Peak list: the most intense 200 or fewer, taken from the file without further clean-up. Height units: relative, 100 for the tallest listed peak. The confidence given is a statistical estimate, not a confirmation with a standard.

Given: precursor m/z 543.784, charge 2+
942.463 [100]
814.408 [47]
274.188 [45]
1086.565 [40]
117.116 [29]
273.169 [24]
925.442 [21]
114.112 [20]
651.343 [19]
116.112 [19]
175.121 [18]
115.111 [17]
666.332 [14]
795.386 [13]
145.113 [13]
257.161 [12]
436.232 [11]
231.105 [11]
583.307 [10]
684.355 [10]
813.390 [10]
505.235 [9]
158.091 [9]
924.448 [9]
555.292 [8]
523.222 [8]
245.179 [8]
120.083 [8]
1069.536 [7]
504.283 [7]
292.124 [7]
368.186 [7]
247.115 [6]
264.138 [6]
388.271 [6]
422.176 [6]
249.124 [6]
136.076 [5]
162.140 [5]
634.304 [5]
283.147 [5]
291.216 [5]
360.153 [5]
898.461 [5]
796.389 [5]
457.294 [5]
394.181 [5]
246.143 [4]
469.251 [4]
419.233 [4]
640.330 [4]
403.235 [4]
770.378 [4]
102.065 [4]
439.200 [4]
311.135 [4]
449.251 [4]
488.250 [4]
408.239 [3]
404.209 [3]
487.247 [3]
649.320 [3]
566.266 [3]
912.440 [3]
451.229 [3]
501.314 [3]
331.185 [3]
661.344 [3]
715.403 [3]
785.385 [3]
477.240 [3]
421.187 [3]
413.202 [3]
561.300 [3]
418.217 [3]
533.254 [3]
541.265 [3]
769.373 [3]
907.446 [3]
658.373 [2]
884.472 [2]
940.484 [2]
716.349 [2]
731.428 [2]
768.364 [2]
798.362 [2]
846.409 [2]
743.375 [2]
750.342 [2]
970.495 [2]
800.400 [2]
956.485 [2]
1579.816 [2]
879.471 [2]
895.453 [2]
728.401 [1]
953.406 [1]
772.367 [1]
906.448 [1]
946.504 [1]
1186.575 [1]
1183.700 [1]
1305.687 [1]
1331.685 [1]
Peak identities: y1+ +R = 175.121, y2+ +V = 274.188, y3+ +E = 403.235, y4+ +T = 504.283, y5+ +F = 651.343, y6+ +Y = 814.408, b1+ +[+144.1021]-Q = 273.169, b2+ +Y = 436.232, b3+ +F = 583.307, b4+ +T = 684.355, b5+ +E = 813.390, b6+ +V = 912.440, y1-NH3+ = 158.091, y2-NH3+ = 257.161, y4-NH3+ = 487.247, b2-H2O+ = 418.217, b3-NH3+ = 566.266, b4-H2O+ = 666.332, b5-H2O+ = 795.386, a1+ = 245.179, a2+ = 408.239, a6+ = 884.472, FTEV internal = 477.240, imm. F = 120.083, imm. Y = 136.076, tag reporter = 114.112, tag reporter = 115.111, tag reporter = 116.112, tag reporter = 117.116, b5-H2O+ 13C = 796.389
Likeliest peptide: [+144.1021]-QYFTEVR, 99%
Elemental formula: C47[13C]3H75N12[15N]O14
Calculated mass: 1085.5627 Da
Explained intensity: 48%
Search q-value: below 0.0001
Species: Acidithiobacillus ferrooxidans
Observed mass: 1085.553 Da
Order taken from the database: none

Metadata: Sample source (organism): Acidithiobacillus ferrooxidans ATCC 53993. Recorded for this sample: strain: ATCC 53993; material: cells; itraq mix: control (114), adapted to 100 mM CdSO4 (115), 60 min shock in 75 mM CdSO4 (116). The digest was prepared with trypsin. The peptides were measured on TripleTOF 5600.